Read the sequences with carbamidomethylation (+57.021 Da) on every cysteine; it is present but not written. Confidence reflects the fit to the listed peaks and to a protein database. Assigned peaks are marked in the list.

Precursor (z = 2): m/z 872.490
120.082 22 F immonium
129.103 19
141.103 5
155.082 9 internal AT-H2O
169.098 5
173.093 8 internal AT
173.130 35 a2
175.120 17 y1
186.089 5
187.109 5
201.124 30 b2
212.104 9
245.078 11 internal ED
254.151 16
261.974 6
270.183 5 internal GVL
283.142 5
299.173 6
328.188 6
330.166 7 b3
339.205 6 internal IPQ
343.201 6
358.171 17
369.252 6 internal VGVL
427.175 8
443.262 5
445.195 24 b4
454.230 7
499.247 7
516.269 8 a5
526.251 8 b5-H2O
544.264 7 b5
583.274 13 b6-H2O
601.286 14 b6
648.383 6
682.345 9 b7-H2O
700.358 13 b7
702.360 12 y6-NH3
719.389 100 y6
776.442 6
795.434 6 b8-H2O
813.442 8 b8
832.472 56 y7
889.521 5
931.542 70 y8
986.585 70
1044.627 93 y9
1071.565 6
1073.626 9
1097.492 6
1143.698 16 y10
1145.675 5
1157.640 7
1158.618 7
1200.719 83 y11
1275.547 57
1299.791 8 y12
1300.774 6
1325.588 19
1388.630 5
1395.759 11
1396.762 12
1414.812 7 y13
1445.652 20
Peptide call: SLEDVGVLVIPQATFR
Confidence: confident, 99%
PTMs: none
Calculated monoisotopic mass: 1742.9567 Da
Precursor neutral mass: 1742.965 Da

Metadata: Derived from Arabidopsis thaliana. Recorded for this sample: strain: Col-0; genotype: wild type; material: seedlings (cotyledons); treatment: lincomycin; time: 6 days after sowing; extract: soluble protein fraction. Peptides were produced with trypsin as the protease. These spectra were measured on Q Exactive.